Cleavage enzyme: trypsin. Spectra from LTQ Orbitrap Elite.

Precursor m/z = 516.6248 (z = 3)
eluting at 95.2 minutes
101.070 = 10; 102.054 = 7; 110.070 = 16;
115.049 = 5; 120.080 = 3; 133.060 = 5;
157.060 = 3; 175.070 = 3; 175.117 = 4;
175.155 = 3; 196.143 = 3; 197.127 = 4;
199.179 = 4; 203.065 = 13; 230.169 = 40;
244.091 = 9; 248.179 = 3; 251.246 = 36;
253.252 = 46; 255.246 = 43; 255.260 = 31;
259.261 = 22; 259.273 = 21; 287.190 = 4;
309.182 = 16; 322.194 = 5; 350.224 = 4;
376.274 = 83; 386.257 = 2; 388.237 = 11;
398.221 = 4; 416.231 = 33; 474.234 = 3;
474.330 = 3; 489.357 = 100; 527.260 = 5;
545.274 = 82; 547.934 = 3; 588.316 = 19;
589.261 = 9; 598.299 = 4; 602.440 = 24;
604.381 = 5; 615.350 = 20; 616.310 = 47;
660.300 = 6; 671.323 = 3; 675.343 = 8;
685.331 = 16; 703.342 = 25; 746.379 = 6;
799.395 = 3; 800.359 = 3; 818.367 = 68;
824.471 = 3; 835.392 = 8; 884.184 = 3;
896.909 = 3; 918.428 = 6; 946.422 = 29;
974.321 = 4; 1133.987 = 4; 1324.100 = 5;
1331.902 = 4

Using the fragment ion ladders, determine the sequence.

Given a precursor m/z of 516.6248 and a charge of 3+, the neutral mass equals 1546.853 Da.

y-ion series, C-terminus onward, starting at 19.018 (water plus a proton):
y1 376.274: +357.256 = K(+229.16)
y2 489.357: +113.083 = L/I
y3 602.440: +113.083 = L/I
MH+ minus the last y ion: 945.42 = an unread stretch

b-ion series, N-terminus onward, starting at 1.007 (a proton):
b1 287.190: +286.183 = G with the terminal +229.16
b2 416.231: +129.041 = E
b3 545.274: +129.043 = E
b4 616.310: +71.036 = A
b5 703.342: +87.032 = S
b6 818.367: +115.025 = D
b7 946.422: +128.055 = Q
From: last b ion; to: whole peptide (MH+ - H2O); difference: 583.43 = an unread stretch

Matched peptide: [+229.1629]-GEEASDQLLK[+229.1629]. Calculated mass: 1546.861 Da. The ladders do not distinguish L from I.

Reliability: very strong, 99%
Peak labels: imm. Q (101.070) | imm. E (102.054) | int(SD-CO) (175.070) | int(SD) (203.065) | cleaved tag (230.169) | int(DQ) (244.091) | b1 (287.190) | y1 (376.274) | a2 (388.237) | b2-H2O (398.221) | b2 (416.231) | y2 (489.357) | b3-H2O (527.260) | b3 (545.274) | a4 (588.316) | b4-H2O (598.299) | y3 (602.440) | b4 (616.310) | a5 (675.343) | b5-H2O (685.331) | b5 (703.342) | b6-H2O (800.359) | b6 (818.367) | a7 (918.428) | b7 (946.422)